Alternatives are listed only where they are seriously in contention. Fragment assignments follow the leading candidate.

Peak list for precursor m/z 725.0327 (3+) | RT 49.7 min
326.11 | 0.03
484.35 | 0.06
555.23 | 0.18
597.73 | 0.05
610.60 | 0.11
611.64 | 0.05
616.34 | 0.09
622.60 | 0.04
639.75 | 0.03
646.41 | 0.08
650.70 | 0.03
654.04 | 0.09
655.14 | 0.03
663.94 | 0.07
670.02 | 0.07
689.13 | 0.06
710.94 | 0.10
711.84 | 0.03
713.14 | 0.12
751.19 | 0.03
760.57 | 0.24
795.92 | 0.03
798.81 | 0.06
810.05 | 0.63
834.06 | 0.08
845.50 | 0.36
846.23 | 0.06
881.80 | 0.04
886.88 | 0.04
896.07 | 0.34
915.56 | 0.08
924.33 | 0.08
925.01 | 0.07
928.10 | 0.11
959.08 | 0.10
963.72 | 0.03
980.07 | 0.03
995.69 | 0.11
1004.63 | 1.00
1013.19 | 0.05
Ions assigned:
mz,ion
326.11,y2
484.35,y4
555.23,y5
654.04,y6
646.41,b11^2
710.94,b12^2
760.57,b13^2
810.05,b14^2
845.50,b15^2
896.07,b16^2
1004.63,b18^2
995.69,b18-H2O^2
655.14,y6+i
Interpretation: ELVKHDILDEVEVVATGC[Carbamidomethyl]F
Assignment confidence: very likely, 90%
Molecular formula: C96H153N23O32S; Calculated monoisotopic mass: 2172.0773 Da; Explained intensity: 67%; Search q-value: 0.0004; Termini: one end was not made by the enzyme; Order taken from the database: E1-V11

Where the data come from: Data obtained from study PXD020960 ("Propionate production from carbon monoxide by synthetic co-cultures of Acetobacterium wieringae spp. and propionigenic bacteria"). Species in the dataset: Acetobacterium wieringae and Anaerotignum neopropionicum DSM 3847. Sample conditions: strain: Acetobacterium wieringae strain JM + Anaerotignum neopropionicum DSM 3847; material: cell pellet; treatment: carbon monoxide with 20 mM acetate; medium: basal medium with 1 mM formate, 0.1 g/L yeast extract, 20 mM acetate, CO/N2/CO2 (50:30:20) headspace; time: day 4; extract: SDS lysate, in-gel trypsin digest; fraction: gel slice 2. Protease for the digest: trypsin. Instrument and fragmentation method: LTQ Orbitrap, CID. Fragment tolerance: 0.5 m/z.